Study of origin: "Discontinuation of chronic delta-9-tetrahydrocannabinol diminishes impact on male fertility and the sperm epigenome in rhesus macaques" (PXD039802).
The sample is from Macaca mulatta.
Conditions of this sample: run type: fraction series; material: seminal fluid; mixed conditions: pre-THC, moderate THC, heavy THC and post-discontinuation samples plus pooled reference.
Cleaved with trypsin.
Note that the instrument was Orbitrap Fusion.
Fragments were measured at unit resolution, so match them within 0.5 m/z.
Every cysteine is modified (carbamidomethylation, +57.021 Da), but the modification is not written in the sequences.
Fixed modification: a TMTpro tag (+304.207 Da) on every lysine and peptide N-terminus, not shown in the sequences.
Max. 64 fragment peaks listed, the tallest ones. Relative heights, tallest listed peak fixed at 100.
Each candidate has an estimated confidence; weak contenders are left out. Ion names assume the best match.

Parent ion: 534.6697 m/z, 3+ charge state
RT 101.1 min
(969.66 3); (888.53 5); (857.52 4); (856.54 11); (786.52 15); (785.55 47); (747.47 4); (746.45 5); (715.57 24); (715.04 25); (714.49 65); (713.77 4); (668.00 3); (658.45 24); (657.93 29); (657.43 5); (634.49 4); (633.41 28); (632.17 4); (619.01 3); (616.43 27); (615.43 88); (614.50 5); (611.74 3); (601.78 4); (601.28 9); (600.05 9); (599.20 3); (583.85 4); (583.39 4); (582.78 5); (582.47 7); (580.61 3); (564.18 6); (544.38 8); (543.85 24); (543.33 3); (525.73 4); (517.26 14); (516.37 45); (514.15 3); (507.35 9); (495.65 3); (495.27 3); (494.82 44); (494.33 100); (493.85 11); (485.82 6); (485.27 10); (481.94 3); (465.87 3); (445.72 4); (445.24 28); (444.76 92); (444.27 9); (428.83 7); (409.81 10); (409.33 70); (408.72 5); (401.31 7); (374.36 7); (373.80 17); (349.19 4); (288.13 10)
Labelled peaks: 288.13 -> y2 +IR, 401.31 -> y3 +I, 516.37 -> y4 +D, 615.43 -> y5 +V, 785.55 -> y7 +AV, 856.54 -> y8 +A, 428.83 -> y8(2+), 633.41 -> b3 +TVQ, 746.45 -> b4 +I, 373.80 -> b4(2+), 409.33 -> b5(2+) +A, 888.53 -> b6 +A, 444.76 -> b6(2+), 494.33 -> b7(2+) +V, 543.85 -> b8(2+) +V, 601.28 -> b9(2+) +D, 657.93 -> b10(2+) +I, 485.27 -> y9(2+) or b7-H2O(2+), 714.49 -> y6 or b11(2+), 517.26 -> y4+i, 634.49 -> b3+i, 786.52 -> y7+i, 857.52 -> y8+i
Candidate peptides:
1) TVQIAAVVDIIR (confidence 99%)
Mods: only the fixed ones | Precursor error: +2.2 ppm | Matched intensity: 67% | Backbone bonds with an ion: 8 of 11 | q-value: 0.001 | Neutral mass: 1600.987 Da | Order taken from the database: T1-Q3, I11-R12